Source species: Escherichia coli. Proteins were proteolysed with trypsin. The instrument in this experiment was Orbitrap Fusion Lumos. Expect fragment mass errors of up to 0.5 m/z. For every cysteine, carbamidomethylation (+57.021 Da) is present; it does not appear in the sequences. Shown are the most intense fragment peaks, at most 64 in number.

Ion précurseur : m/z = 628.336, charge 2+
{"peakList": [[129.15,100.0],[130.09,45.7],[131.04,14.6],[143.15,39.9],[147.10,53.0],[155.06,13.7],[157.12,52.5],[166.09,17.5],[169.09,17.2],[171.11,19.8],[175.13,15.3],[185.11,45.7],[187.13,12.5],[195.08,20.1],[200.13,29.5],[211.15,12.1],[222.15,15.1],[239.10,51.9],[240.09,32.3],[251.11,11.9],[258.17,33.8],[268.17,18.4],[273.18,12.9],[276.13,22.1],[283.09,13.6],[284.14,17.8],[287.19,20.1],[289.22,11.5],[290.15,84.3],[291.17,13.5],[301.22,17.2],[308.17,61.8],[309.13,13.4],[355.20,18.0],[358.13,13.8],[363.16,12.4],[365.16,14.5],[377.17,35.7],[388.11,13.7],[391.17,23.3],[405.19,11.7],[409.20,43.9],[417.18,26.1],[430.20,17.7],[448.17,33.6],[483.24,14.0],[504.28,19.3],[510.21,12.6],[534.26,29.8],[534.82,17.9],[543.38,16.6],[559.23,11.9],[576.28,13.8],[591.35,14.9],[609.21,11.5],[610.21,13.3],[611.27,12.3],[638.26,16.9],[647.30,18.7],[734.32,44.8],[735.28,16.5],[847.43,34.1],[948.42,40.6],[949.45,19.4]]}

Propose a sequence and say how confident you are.
GIHTLSAQATEK
Match confidence: almost certain
Next best: none

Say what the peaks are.
m/z 129.15: y1-H2O
m/z 143.15: a2
m/z 147.10: y1
m/z 171.11: b2
m/z 258.17: y2-H2O
m/z 276.13: y2
m/z 290.15: b3-H2O
m/z 308.17: b3
m/z 377.17: y3
m/z 391.17: b4-H2O
m/z 409.20: b4
m/z 430.20: y4-H2O
m/z 448.17: y4
m/z 504.28: b5-H2O
m/z 543.38: y10++
m/z 559.23: y5-NH3
m/z 576.28: y5
m/z 591.35: b6-H2O
m/z 647.30: y6
m/z 734.32: y7
m/z 735.28: y7 M+1
m/z 847.43: y8
m/z 948.42: y9
m/z 949.45: y9 M+1

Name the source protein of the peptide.
Cysteine desulfurase (sufS, Q7ADI4), residues 57 to 68.

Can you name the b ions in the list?
b2, b3 and b4.

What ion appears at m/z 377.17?
The identity of the m/z 377.17 peak is y3: the last 3 residues (TEK), charge 1+.